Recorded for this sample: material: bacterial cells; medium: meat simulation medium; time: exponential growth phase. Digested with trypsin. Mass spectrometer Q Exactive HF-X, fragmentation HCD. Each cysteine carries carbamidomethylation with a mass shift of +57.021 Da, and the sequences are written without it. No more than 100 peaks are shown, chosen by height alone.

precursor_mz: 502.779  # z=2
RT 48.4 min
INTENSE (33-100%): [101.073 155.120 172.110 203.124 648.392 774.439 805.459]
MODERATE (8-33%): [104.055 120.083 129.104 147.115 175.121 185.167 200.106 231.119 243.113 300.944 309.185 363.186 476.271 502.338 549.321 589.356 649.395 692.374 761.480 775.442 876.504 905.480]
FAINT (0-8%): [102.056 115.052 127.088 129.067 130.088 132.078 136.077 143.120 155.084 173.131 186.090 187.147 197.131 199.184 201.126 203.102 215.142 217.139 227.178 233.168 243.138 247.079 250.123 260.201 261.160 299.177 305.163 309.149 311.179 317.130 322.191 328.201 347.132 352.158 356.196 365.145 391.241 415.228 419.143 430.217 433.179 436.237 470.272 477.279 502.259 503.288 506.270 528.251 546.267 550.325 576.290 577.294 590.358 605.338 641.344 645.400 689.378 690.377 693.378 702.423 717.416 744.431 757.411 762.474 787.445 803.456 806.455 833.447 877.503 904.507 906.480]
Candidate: VMGQLLGMR
Est. probability: 99%
PTMs: none; Elemental formula: C42H77N13O11S2; Theoretical neutral mass: 1003.5307 Da; Protein: Sugar-binding domain-containing protein (RAK27_08495, A0AAW9JPX4); Position in protein: 87-95; Species: Carnobacterium maltaromaticum; Order taken from the database: G7-M8
Peak identities:
ion	m/z
imm(Q)	101.073
imm(M)	104.055
y1	175.121
a2	203.124
b2	231.119
internal GQL	299.177
internal MGQ	317.130
y3	363.186
internal MGQL	430.217
y4	476.271
y5	589.356
y5 M+1	590.358
y6	717.416
y7-NH3	757.411
y7	774.439
y7 M+1	775.442
y8	905.480
y8 M+1	906.480
Probably mixed in: GGQIVLNFR, charge 2, m/z 502.30; its peaks: b2 115.052, b3 243.113, y2 322.191, b4 356.196, y3 436.237, y4 549.321, y5 648.392, y6 761.480